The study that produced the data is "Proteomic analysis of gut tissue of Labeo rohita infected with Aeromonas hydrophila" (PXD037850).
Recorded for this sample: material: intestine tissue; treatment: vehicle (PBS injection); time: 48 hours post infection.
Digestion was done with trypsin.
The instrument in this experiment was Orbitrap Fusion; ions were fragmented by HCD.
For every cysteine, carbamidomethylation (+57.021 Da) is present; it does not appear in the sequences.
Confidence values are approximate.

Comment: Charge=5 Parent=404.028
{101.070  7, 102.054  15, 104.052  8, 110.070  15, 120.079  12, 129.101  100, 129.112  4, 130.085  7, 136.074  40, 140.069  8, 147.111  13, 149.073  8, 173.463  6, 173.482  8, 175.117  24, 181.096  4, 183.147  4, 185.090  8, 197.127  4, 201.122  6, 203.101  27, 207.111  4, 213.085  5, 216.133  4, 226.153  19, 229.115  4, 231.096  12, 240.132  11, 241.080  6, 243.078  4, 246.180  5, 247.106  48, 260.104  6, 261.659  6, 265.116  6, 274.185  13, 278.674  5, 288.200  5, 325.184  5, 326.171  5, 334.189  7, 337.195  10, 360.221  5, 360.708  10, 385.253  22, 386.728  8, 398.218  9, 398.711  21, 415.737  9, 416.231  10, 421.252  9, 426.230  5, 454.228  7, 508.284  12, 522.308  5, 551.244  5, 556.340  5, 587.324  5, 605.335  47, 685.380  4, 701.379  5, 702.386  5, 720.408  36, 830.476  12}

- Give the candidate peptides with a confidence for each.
  SKKEEVVEEKPKPSFVR (prob. 99%)

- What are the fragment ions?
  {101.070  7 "none", 102.054  15 "imm E", 104.052  8 "none", 110.070  15 "none", 120.079  12 "imm F", 129.101  100 "none", 129.112  4 "imm R", 130.085  7 "none", 136.074  40 "none", 140.069  8 "none", 147.111  13 "none", 149.073  8 "none", 173.463  6 "none", 173.482  8 "none", 175.117  24 "y1", 181.096  4 "none", 183.147  4 "none", 185.090  8 "none", 197.127  4 "none", 201.122  6 "none", 203.101  27 "none", 207.111  4 "none", 213.085  5 "none", 216.133  4 "b2", 226.153  19 "none", 229.115  4 "none", 231.096  12 "none", 240.132  11 "none", 241.080  6 "none", 243.078  4 "none", 246.180  5 "none", 247.106  48 "none", 260.104  6 "none", 261.659  6 "none", 265.116  6 "none", 274.185  13 "y2", 278.674  5 "none", 288.200  5 "none", 325.184  5 "none", 326.171  5 "none", 334.189  7 "none", 337.195  10 "none", 360.221  5 "none", 360.708  10 "none", 385.253  22 "none", 386.728  8 "none", 398.218  9 "none", 398.711  21 "none", 415.737  9 "none", 416.231  10 "none", 421.252  9 "y3", 426.230  5 "none", 454.228  7 "none", 508.284  12 "y4", 522.308  5 "none", 551.244  5 "none", 556.340  5 "none", 587.324  5 "y5-18", 605.335  47 "y5", 685.380  4 "none", 701.379  5 "b6", 702.386  5 "none", 720.408  36 "none", 830.476  12 "y7"}